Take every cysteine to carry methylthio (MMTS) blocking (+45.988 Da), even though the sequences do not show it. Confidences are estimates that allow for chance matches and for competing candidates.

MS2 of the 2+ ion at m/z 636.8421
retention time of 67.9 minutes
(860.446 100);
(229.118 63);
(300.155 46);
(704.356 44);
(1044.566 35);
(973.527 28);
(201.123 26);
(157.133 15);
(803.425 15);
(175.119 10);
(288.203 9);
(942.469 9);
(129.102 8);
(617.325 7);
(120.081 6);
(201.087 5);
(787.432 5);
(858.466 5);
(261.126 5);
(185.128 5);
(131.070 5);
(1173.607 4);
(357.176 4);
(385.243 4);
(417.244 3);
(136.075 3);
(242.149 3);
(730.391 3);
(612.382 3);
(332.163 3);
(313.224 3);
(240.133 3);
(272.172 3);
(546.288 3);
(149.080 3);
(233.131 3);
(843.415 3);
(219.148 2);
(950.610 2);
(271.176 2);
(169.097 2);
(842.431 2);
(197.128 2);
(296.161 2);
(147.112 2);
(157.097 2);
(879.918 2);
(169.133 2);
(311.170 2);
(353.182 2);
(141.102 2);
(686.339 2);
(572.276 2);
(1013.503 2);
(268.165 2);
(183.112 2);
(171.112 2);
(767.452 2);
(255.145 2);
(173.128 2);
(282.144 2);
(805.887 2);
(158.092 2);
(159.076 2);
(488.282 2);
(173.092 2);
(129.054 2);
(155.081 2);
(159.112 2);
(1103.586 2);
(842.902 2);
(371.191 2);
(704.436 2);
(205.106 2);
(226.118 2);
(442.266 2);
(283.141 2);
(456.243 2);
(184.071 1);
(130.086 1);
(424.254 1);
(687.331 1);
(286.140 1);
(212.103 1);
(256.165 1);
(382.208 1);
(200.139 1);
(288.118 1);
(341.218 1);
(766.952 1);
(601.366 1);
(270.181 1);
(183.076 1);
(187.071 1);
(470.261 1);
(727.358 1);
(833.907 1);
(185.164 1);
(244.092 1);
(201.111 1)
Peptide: VEAIGVSAEELR [0.99]
Mods: none | Chemical formula: C54H93N15O20 | Calculated monoisotopic mass: 1271.6721 Da | Explained intensity: 75% | Source protein: Glabrous enhancer-binding protein-like DBD domain-containing protein (AXG93_203s1220, A0A176VIK9) | Protein positions: 400-411 | Measured neutral mass: 1271.670 Da | Order not fixed by the main ion series: none
Fragment matches: 129.102 GV-CO internal, 157.097 GV internal, 157.133 AI-CO internal, 158.092 y1-NH3, 159.076 SA internal, 171.112 IG internal, 173.092 EA-CO internal, 175.119 y1, 183.076 EA-H2O internal, 185.128 AI internal, 201.087 EA internal, 201.123 a2, 229.118 b2, 242.149 AIG internal, 270.181 IGV internal, 271.176 y2-NH3, 282.144 b3-H2O, 288.118 SAE internal, 288.203 y2, 300.155 b3, 341.218 AIGV internal, 371.191 EAIG internal, 417.244 y3, 442.266 a5, 470.261 b5, 546.288 y4, 617.325 y5, 687.331 y6-NH3, 704.356 y6, 803.425 y7, 842.431 y8-H2O, 843.415 y8-NH3, 860.446 y8, 973.527 y9, 1044.566 y10, 1173.607 y11

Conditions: organism=Marchantia polymorpha. The peptides come from proteins digested with trypsin. These are HCD spectra acquired on Orbitrap Exploris 480.